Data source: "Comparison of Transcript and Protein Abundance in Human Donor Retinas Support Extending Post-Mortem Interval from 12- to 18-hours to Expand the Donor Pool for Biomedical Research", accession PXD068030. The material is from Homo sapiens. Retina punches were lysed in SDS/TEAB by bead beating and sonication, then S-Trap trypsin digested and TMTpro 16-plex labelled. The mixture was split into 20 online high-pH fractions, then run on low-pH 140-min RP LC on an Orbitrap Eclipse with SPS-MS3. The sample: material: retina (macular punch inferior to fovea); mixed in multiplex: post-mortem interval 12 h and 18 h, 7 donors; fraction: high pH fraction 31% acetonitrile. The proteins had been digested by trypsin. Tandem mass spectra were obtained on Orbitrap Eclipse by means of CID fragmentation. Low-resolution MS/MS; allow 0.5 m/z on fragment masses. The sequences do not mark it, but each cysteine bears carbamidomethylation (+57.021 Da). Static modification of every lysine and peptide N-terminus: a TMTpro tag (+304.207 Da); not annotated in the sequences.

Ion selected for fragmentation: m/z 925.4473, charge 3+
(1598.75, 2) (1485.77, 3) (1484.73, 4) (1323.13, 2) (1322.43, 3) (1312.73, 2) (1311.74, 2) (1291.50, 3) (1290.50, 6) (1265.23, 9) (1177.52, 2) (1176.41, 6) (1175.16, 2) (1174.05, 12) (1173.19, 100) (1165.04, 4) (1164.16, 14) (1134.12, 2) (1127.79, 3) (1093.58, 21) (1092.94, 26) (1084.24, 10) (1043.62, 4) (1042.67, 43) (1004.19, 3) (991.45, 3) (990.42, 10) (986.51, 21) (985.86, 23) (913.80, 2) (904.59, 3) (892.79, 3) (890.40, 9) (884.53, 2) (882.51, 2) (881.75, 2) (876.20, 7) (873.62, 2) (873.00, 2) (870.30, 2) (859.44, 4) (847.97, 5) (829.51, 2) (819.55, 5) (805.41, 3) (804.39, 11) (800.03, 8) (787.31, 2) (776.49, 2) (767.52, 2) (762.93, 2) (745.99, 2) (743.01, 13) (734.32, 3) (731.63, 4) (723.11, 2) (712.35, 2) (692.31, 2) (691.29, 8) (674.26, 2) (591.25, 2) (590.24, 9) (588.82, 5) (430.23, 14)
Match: DYEFMWNPHLGYILTCPSNL (confidence 0.99)
Modified residues: only the fixed ones; Calculated monoisotopic mass: 2773.3205 Da; Share of listed intensity explained: 71%; Protein: Creatine kinase B-type (CKB, P12277); Location: 268-287; Measured neutral mass: 2773.320 Da
Peak labels:
430.23,y4
590.24,y5
591.25,y5+i
691.29,y6
692.31,y6+i
712.35,b3
743.01,y13^2
762.93,b9^2
800.03,y14^2
804.39,y7
805.41,y7+i
819.55,b10^2
847.97,b11^2
859.44,b4
985.86,b13^2
990.42,b5
991.45,b5+i
1042.67,b14^2
1084.24,b15-18^2
1092.94,b15^2
1164.16,b16-18^2
1173.19,b16^2
1176.41,b6
1177.52,b6+i
1265.23,b18^2
1290.50,b7
1291.50,b7+i
1484.73,y13
1485.77,y13+i
1598.75,y14